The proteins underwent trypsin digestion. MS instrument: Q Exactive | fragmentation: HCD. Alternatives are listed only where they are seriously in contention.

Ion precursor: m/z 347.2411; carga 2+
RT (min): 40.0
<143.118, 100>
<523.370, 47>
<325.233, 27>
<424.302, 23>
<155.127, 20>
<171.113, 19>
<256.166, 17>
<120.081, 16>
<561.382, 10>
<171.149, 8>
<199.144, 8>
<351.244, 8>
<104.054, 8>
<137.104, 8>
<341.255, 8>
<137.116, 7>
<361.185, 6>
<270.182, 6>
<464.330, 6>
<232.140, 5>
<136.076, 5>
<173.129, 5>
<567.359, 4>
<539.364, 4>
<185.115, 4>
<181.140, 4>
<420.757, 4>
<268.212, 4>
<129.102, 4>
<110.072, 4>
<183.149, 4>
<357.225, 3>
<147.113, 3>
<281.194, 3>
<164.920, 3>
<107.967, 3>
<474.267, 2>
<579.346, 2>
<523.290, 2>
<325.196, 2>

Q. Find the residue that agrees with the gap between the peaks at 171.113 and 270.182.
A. The distance between the peaks is 99.069, which fits the residue mass of valine (V), 99.068.

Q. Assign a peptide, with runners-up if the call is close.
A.
  GIVVGIK(+8) 0.99

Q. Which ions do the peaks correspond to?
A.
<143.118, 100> a2
<523.370, 47> y5
<325.233, 27> y3
<424.302, 23> y4
<155.127, 20> y1
<171.113, 19> b2
<256.166, 17> internal VVG
<120.081, 16> ?
<561.382, 10> ?
<171.149, 8> internal VV-CO
<199.144, 8> internal VV
<351.244, 8> b4-H2O
<104.054, 8> ?
<137.104, 8> ?
<341.255, 8> ?
<137.116, 7> y1-H2O
<361.185, 6> ?
<270.182, 6> b3
<464.330, 6> ?
<232.140, 5> ?
<136.076, 5> ?
<173.129, 5> ?
<567.359, 4> ?
<539.364, 4> ?
<185.115, 4> ?
<181.140, 4> ?
<420.757, 4> ?
<268.212, 4> y2
<129.102, 4> ?
<110.072, 4> ?
<183.149, 4> ?
<357.225, 3> ?
<147.113, 3> ?
<281.194, 3> ?
<164.920, 3> ?
<107.967, 3> ?
<474.267, 2> ?
<579.346, 2> ?
<523.290, 2> ?
<325.196, 2> ?

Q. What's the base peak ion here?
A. Peak m/z 143.118 -> a2: the first 2 residues (GI), charge 1+, minus CO.

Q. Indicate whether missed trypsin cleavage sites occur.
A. Zero missed sites.